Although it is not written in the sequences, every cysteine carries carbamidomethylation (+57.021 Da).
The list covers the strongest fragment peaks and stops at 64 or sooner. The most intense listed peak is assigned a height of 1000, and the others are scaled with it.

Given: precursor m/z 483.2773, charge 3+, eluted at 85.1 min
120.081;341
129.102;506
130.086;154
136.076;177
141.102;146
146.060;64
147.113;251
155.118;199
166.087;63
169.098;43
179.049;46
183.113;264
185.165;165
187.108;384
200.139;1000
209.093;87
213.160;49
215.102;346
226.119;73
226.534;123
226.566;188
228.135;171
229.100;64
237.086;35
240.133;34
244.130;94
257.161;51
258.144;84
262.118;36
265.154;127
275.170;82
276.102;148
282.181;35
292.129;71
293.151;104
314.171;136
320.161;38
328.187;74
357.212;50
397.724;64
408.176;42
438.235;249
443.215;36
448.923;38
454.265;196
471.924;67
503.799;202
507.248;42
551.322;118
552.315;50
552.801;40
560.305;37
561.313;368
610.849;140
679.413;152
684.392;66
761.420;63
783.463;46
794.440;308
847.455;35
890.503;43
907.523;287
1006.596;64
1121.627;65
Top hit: NLVDVLDKIYQK (confidence 0.99)
Calculated mass: 1446.8082 Da | Precursor mass error: +1.3 ppm | Matched intensity: 69%
Fragment annotation: 129.102 -> y1-H2O+, 130.086 -> y1-NH3+, 136.076 -> imm(Y), 147.113 -> y1+, 185.165 -> int LV-CO, 187.108 -> int VD-CO, 200.139 -> a2+, 213.160 -> int LV, 215.102 -> int VD, 228.135 -> b2+, 244.130 -> int DK, 257.161 -> y2-H2O+, 258.144 -> y2-NH3+, 275.170 -> y2+, 292.129 -> int YQ, 314.171 -> int VDV, 328.187 -> int LVD, 357.212 -> int LDK, 397.724 -> y6++, 438.235 -> y3+, 443.215 -> int DVLD, 454.265 -> y7++, 503.799 -> y8++, 551.322 -> y4+, 552.801 -> y9-NH3++, 561.313 -> y9++, 610.849 -> y10++, 679.413 -> y5+, 794.440 -> y6+, 890.503 -> y7-NH3+, 907.523 -> y7+, 1006.596 -> y8+, 1121.627 -> y9+

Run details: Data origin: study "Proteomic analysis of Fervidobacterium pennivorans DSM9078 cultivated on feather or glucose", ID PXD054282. Taxonomy: Fervidobacterium pennivorans DSM 9078. The sample: strain: DSM 9078; genome: CP003260. Enzyme: trypsin. Instrument used: Orbitrap Exploris 480.